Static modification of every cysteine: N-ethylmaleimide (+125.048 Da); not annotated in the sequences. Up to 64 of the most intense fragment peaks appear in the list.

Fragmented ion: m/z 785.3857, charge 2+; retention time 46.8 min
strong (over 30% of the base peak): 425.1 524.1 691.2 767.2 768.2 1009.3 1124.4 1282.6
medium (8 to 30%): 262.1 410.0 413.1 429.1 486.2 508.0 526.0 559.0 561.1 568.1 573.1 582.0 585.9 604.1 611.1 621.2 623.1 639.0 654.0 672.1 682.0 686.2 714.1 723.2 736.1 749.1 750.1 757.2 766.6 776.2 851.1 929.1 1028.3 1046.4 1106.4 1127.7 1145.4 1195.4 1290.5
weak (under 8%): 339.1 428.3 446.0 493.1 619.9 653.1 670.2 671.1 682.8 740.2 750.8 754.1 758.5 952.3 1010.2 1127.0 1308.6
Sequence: TSVSADGTDIVVYDK, probability 99%
Modifications: none
Molecular formula: C67H108N16O27
Calculated mass: 1568.7570 Da
Precursor mass error: -0.1 ppm
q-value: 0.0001
Order not fixed by the main ion series: T1-S2, D14-K15
Peak labels: y2+ at 262.1, y3+ at 425.1, y4+ at 524.1, y5+ at 623.1, y6+ at 736.1, y7+ at 851.1, y8+ at 952.3, y9+ at 1009.3, y10+ at 1124.4, y11+ at 1195.4, y12+ at 1282.6, y13++ at 691.2, b5+ at 446.0, b6+ at 561.1, b11+ at 1046.4, b12+ at 1145.4, b13+ at 1308.6, y10-H2O+ at 1106.4, b5-H2O+ at 428.3, b10-H2O+ at 929.1, b11-H2O+ at 1028.3, b13-H2O+ at 1290.5, prec-H2O++ at 776.2, y9+ isotope at 1010.2

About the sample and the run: Protein cleavage by trypsin. Acquisition: CID on Orbitrap Fusion Lumos. Fragment masses are of low resolution, good to about 0.5 m/z.